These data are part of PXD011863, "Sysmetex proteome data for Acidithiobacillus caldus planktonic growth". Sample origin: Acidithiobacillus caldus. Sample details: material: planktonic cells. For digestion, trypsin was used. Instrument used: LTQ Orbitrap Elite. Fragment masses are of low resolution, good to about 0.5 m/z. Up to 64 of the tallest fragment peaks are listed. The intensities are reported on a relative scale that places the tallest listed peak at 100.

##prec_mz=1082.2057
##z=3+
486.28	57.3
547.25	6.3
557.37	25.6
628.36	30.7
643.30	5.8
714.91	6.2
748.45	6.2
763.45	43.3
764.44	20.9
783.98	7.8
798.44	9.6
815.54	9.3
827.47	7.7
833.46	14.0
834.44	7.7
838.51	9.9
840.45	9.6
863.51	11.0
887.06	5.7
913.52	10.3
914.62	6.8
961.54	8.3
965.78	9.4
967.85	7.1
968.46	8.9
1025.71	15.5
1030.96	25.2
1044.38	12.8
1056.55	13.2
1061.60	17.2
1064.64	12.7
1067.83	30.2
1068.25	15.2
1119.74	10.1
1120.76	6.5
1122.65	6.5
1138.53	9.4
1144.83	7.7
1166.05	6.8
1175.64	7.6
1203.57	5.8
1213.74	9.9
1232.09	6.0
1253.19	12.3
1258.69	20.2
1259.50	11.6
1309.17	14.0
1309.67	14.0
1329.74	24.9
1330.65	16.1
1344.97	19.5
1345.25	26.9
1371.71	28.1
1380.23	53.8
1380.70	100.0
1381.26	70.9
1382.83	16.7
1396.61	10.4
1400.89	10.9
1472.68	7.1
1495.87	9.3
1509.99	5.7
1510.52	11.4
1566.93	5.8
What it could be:
* AGKMEDPLAQEILVAIYSGNAC(cam)DGIAAPVDR, highly likely
PTMs: carbamidomethylation on C22
Formula: C139H226N38O47S2
Share of listed intensity explained: 28%
Bonds covered: 8 of 30
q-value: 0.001
Protein's organism: Acidithiobacillus caldus
Stretches of unproven order: A1-L13, I16-S18, G19-D23, G24-I25, P28-R31
Ions assigned:
ion	m/z
y4	486.28
y5	557.37
y6	628.36
y8	798.44
b13	1396.61
b14	1495.87
b14^2	748.45
b15	1566.93
b18^2	965.78
b25^2	1309.17
b26^2	1344.97
b27^2	1380.23
y10-17	1056.55
y9 or b9	913.52
y12 or y24^2	1258.69